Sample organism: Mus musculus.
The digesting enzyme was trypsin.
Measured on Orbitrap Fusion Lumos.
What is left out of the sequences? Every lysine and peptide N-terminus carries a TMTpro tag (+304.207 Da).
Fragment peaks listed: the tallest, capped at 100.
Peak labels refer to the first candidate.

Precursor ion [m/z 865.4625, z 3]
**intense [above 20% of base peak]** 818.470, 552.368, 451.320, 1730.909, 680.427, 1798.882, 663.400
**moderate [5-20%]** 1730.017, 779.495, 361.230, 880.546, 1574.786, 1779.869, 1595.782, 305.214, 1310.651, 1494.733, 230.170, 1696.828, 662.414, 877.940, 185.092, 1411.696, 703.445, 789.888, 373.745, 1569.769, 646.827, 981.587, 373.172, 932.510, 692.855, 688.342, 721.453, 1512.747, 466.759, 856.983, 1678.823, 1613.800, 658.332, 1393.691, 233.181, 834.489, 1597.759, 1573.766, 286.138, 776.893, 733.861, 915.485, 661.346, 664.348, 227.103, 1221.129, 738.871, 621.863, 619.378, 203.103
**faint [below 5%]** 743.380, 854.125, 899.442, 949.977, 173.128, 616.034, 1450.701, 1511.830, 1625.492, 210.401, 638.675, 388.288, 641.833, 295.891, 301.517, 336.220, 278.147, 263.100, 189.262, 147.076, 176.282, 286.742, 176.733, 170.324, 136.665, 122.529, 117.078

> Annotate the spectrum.
451.320 (y1+), 552.368 (y2+), 680.427 (y3+), 779.495 (y4+), 880.546 (y5+), 981.587 (y6+), 703.445 (b3+), 818.470 (b4+), 1310.651 (b10+), 1411.696 (b11+), 1512.747 (b12+), 1613.800 (b13+), 662.414 (y3-H2O+), 663.400 (y3-NH3+), 646.827 (b10-H2O++), 1393.691 (b11-H2O+), 1494.733 (b12-H2O+), 1595.782 (b13-H2O+), 1696.828 (b14-H2O+), 899.442 (b15-H2O++), 185.092 (int. TT-H2O), 203.103 (int. TT), 305.214 (tag ion)

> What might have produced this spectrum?
* RLEN[Deamidated]GSSSSSTTTTTVQTK, probability 98%

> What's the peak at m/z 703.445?
m/z 703.445 = b3+; the first 3 residues (RLE), charge 1+.